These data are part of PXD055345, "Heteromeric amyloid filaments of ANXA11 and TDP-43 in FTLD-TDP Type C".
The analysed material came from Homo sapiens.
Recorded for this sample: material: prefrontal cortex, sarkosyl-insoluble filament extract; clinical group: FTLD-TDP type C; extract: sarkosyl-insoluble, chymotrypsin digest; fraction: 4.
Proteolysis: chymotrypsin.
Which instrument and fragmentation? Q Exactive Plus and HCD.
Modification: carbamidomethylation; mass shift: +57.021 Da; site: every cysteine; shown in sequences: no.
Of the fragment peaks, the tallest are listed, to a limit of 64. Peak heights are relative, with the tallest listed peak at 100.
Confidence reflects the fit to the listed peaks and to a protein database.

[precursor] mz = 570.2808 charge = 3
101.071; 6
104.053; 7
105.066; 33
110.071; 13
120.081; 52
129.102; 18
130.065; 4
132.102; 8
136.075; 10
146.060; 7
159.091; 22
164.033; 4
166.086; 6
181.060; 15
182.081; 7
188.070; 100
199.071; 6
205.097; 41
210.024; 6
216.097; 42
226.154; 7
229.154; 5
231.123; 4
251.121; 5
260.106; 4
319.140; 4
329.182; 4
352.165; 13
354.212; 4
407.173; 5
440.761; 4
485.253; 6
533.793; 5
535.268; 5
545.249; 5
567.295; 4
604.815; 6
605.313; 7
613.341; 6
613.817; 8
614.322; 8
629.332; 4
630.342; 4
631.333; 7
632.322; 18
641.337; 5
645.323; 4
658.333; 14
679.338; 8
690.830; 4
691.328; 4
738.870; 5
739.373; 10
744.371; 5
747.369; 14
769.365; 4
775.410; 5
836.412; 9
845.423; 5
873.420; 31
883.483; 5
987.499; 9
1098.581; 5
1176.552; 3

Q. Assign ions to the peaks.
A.
- 205.097: y1
- 352.165: y2
- 836.412: y6
- 690.830: y10²⁺
- 747.369: y11²⁺
- 216.097: b2
- 329.182: b3
- 613.341: b5
- 873.420: b7
- 1098.581: b9
- 613.817: b10²⁺
- 679.338: b11²⁺
- 199.071: b2-NH3
- 604.815: b10-H2O²⁺
- 845.423: a7
- 226.154: internal PK
- 260.106: internal QM
- 354.212: internal PKQ
- 407.173: internal QMF
- 485.253: internal PKQM
- 535.268: internal KQMF
- 545.249: internal QRME
- 632.322: internal PKQMF
- 101.071: imm. Q
- 104.053: imm. M
- 120.081: imm. F
- 159.091: imm. W
- 605.313: b10-H2O²⁺ 13C
- 614.322: b10²⁺ 13C
- 691.328: y10²⁺ 13C

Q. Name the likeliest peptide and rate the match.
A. SQLQRMEPKQMFW
Est. probability: 99%
Runners-up: none

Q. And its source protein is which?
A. Acyl-coenzyme A thioesterase 8 (ACOT8, O14734), residues 196 to 208.

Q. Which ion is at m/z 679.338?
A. The ion observed at m/z 679.338 is b11²⁺. It represents the first 11 residues (SQLQRMEPKQM), charge 2+.

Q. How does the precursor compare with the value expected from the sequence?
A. The m/z should be 570.2814 in theory, so the error is -1.1 ppm.

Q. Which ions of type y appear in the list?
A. y1, y2, y6, y10 and y11.